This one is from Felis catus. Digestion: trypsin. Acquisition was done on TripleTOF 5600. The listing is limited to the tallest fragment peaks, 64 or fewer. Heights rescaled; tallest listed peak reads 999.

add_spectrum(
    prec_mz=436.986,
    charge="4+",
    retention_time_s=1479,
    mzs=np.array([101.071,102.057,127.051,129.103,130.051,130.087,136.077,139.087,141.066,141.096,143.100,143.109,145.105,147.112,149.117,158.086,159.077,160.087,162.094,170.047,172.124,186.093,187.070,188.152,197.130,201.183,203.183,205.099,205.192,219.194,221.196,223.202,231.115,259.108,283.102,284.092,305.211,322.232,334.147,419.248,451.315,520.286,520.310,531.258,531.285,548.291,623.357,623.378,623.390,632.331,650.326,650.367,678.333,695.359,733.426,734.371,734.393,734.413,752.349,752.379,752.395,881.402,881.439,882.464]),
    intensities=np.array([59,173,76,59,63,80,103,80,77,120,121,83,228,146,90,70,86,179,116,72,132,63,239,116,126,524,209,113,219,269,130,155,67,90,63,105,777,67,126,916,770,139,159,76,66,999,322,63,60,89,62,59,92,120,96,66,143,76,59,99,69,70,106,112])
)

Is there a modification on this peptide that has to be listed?
Yes; an iTRAQ 8-plex tag on the N-terminus and an iTRAQ 8-plex tag on K10.

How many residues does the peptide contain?
10 residues long.

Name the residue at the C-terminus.
Lysine [K].

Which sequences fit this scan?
{"(itraq8)-NEFGEIQGDK(itraq8)": "99%"}

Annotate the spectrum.
intact tag at 305.21; b1+ at 419.25; y1+ at 451.32; a2+ at 520.31; b2-NH3+ at 531.26; b2+ at 548.29; y3+ at 623.36; b3-NH3+ at 678.33; b3+ at 695.36; y4-H2O+ at 733.43; b4-H2O+ at 734.37; y4-NH3+ at 734.39; b4+ at 752.40; b5+ at 881.44

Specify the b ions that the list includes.
b1, b2, b3, b4 and b5.